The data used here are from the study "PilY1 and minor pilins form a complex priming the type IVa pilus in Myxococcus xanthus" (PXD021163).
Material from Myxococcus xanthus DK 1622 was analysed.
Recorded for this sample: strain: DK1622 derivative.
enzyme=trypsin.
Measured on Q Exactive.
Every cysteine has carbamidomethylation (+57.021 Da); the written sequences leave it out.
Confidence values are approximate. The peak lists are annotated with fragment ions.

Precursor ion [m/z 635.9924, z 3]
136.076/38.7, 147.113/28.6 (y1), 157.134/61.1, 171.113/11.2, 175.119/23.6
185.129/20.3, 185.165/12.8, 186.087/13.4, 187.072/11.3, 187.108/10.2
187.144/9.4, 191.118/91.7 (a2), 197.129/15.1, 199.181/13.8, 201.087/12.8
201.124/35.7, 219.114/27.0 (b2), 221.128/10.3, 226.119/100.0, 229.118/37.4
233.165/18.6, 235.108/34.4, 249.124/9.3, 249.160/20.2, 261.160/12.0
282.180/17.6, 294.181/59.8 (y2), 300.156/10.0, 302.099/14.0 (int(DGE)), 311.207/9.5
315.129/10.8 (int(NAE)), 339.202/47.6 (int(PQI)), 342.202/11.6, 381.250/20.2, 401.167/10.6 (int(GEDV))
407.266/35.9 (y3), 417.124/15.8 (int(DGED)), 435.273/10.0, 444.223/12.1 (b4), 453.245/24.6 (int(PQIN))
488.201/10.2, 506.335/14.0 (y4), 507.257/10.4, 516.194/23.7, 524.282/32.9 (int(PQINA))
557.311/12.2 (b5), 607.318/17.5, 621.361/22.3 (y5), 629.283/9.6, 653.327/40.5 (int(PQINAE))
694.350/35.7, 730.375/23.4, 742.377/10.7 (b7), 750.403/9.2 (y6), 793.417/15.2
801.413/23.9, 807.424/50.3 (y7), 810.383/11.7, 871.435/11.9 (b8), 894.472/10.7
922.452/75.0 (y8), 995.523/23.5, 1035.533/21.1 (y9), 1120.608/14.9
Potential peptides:
1. AFPQINAEIDGEDVIFK (secure, 99%)
Precursor error: +1.8 ppm | Bonds covered: 13 of 16 | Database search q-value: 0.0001 | Observed mass: 1904.955 Da | Residues the ladder does not order: A1-F2, P3-Q4, N6-A7